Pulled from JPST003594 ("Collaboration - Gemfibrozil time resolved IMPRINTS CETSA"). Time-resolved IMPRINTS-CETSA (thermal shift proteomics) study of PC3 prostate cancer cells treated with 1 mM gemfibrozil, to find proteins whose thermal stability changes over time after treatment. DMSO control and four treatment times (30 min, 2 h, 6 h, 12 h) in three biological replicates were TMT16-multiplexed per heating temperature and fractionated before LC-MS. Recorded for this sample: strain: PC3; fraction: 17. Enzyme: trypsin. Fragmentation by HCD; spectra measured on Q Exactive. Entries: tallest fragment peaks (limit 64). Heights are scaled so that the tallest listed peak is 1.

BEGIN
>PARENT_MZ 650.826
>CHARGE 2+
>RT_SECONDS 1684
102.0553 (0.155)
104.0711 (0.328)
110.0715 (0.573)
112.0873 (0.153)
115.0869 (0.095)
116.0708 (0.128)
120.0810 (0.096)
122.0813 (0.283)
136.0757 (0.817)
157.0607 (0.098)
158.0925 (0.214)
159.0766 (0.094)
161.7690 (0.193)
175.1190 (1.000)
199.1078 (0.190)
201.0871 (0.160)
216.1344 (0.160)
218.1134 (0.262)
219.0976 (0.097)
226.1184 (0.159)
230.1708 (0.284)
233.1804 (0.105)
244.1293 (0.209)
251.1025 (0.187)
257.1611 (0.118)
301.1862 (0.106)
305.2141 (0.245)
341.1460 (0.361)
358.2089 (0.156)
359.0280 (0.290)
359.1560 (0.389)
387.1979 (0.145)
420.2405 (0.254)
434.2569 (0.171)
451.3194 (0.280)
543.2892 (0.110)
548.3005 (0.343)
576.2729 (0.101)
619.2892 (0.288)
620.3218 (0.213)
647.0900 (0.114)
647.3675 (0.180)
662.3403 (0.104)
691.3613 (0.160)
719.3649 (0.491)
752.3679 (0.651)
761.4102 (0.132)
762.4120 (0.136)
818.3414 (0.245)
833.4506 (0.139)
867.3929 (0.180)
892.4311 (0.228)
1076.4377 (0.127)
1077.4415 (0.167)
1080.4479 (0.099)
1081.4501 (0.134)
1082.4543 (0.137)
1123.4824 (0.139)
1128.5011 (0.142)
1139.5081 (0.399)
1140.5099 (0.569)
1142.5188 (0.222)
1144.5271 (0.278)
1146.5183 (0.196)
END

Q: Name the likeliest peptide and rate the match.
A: [+304.2071]-EDAASNYAR
ID confidence: very strong

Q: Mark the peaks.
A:
ion	m/z
immonium E	102.0553
immonium R-NH3	112.0873
immonium Y	136.0757
y1-NH3+	158.0925
y1+	175.1190
cleaved tag	305.2141
b1+	434.2569
b3+	620.3218
b4+	691.3613
y7+	752.3679
y8+	867.3929
b6+	892.4311

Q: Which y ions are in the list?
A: y1, y7 and y8.

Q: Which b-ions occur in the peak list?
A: b1, b3, b4 and b6.

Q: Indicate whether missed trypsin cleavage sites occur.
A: No site was missed.

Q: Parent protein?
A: Tubulin alpha-3E chain (TUBA3E, Q6PEY2), residues 97 to 105.